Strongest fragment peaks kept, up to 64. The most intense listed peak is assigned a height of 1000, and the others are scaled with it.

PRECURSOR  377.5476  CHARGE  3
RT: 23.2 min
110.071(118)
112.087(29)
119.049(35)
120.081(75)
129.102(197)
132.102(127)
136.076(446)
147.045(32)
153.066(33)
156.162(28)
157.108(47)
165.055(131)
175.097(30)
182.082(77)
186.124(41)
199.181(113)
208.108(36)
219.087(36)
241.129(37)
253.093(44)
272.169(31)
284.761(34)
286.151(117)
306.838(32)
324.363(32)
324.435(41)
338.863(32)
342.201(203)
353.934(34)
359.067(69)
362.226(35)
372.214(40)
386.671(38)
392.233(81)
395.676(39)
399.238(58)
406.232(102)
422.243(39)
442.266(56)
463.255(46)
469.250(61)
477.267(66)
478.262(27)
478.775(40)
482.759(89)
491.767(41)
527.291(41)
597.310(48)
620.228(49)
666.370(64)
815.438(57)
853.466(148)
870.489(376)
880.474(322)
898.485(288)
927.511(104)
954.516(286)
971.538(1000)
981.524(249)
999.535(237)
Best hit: REIQRQSTL
Conf.: 0.99
Other candidates: nothing close
PTMs: none
Elemental formula: C46H83N17O16
Calculated mass: 1129.6204 Da
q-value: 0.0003
Source protein: HMG domain-containing protein 3 (HMGXB3, Q12766)
Assigned peaks: 112.09: R-NH3 immonium | 132.10: y(1)+ | 286.15: b(2)+ | 342.20: b(5)++ | 399.24: b(3)+ | 406.23: b(6)++ | 527.29: b(4)+ | 666.37: b(5)-NH3+ | 870.49: a(7)+ | 880.47: b(7)-H2O+ | 898.49: b(7)+ | 971.54: a(8)+ | 981.52: b(8)-H2O+ | 999.54: b(8)+

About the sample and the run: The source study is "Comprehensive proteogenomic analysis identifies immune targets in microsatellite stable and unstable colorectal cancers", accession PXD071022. The sample material stems from Homo sapiens. Sample conditions: material: primary tumor tissue (large intestine); clinical group: colorectal adenocarcinoma; extract: HLA class I peptides (W6/32 immunoprecipitation). Peptides analyzed as is, no protease digest. The mass spectrometer used for acquisition was Orbitrap Ascend.